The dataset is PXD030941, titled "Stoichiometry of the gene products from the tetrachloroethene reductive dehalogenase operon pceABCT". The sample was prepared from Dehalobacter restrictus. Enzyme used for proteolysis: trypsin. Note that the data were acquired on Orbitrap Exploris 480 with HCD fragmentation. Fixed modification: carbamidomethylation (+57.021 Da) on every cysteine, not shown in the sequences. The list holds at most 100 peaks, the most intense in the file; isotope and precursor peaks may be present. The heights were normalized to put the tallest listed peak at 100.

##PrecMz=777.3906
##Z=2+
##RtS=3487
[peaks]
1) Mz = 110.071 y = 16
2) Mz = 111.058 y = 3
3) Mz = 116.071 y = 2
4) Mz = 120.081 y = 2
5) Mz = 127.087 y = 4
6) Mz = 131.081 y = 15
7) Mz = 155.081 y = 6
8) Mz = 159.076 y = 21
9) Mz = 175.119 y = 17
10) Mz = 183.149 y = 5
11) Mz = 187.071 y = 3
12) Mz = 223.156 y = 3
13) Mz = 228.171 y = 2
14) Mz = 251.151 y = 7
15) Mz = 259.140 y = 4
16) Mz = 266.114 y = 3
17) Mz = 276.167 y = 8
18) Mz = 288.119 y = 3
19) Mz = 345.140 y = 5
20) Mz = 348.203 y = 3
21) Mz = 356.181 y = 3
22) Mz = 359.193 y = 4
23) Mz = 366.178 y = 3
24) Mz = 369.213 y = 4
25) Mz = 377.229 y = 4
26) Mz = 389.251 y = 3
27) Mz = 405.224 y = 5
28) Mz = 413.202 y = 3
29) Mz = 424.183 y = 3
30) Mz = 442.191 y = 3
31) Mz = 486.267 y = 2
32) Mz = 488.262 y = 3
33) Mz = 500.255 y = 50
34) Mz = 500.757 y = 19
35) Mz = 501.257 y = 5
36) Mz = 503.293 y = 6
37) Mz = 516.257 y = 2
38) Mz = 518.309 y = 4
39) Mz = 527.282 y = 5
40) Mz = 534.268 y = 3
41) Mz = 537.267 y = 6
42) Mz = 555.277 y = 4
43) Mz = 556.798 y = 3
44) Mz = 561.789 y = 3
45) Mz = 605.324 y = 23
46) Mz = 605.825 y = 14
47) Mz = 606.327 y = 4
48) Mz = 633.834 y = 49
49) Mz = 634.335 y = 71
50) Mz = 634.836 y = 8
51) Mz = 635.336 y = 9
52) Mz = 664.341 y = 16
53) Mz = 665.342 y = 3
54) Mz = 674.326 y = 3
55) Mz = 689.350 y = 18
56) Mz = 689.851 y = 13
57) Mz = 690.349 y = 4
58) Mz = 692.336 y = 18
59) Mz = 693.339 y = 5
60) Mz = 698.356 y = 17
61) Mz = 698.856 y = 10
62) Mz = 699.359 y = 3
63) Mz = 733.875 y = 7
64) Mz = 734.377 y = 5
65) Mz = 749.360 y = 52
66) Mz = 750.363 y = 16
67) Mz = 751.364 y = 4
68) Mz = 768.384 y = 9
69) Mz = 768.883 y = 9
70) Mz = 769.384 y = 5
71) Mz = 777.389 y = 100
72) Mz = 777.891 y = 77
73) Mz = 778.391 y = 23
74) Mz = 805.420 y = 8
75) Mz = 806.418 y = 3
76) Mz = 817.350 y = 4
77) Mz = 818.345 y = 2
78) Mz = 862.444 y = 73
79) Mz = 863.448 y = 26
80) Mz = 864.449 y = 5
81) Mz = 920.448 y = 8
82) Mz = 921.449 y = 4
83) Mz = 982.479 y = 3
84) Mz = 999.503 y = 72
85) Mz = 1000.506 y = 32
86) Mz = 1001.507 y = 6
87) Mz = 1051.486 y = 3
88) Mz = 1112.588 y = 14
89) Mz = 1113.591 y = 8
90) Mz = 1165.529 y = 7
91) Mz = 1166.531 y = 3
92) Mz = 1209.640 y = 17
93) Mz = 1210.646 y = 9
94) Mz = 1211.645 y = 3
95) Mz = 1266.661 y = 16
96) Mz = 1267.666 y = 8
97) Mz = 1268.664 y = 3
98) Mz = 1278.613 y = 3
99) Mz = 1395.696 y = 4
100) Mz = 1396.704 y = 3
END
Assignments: 175.119 [y1 +R] | 276.167 [y2 +T] | 389.251 [y3 +I] | 503.293 [y4 +N] | 634.335 [y5 +M] | 749.360 [y6 +D] | 862.444 [y7 +L] | 999.503 [y8 +H] | 500.255 [y8++] | 1112.588 [y9 +L] | 556.798 [y9++] | 1209.640 [y10 +P] | 605.324 [y10++] | 1266.661 [y11 +G] | 633.834 [y11++] | 1395.696 [y12 +E] | 698.356 [y12++] | 733.875 [y13++ +A] | 159.076 [b2 +SA] | 288.119 [b3 +E] | 345.140 [b4 +G] | 442.191 [b5 +P] | 555.277 [b6 +L] | 692.336 [b7 +H] | 805.420 [b8 +L] | 920.448 [b9 +D] | 1051.486 [b10 +M] | 1165.529 [b11 +N] | 1278.613 [b12 +I] | 259.140 [y2-NH3] | 486.267 [y4-NH3] | 982.479 [y8-NH3] | 689.350 [y12-H2O++] | 424.183 [b5-H2O] | 537.267 [b6-H2O] | 674.326 [b7-H2O] | 131.081 [a2] | 527.282 [a6] | 664.341 [a7] | 768.384 [parent-H2O++] | 777.389 [parent++] | 127.087 [internal-GP-CO] | 155.081 [internal-GP] | 187.071 [internal-EG] | 223.156 [internal-LH-CO] | 251.151 [internal-LH] | 348.203 [internal-PLH] | 366.178 [internal-HLD] | 405.224 [internal-GPLH] | 110.071 [imm H] | 500.757 [y8++ 13C] | 501.257 [y8++ 13C2] | 605.825 [y10++ 13C] | 606.327 [y10++ 13C2] | 635.336 [y5 13C] | 665.342 [a7 13C] | 689.851 [y12-H2O++ 13C] | 690.349 [y12-H2O++ 13C2] | 693.339 [b7 13C] | 698.856 [y12++ 13C] | 699.359 [y12++ 13C2] | 734.377 [y13++ 13C] | 750.363 [y6 13C] | 751.364 [y6 13C2] | 768.883 [parent-H2O++ 13C] | 769.384 [parent-H2O++ 13C2] | 777.891 [parent++ 13C] | 778.391 [parent++ 13C2] | 806.418 [b8 13C] | 863.448 [y7 13C] | 864.449 [y7 13C2] | 921.449 [b9 13C] | 1000.506 [y8 13C] | 1001.507 [y8 13C2] | 1113.591 [y9 13C] | 1166.531 [b11 13C] | 1210.646 [y10 13C] | 1211.645 [y10 13C2] | 1267.666 [y11 13C] | 1268.664 [y11 13C2] | 1396.704 [y12 13C]
Best match: SAEGPLHLDMNITR
Posterior probability: 99%
Modified residues: none | Molecular formula: C65H108N20O22S | Precursor mass error: -0.1 ppm | Explained intensity: 95% | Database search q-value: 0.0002 | Protein match: Chaperone protein DnaK (dnaK, A0A857DFR9) | Position in protein: 260-273 | Observed mass: 1552.767 Da | Specificity: one end was not made by the enzyme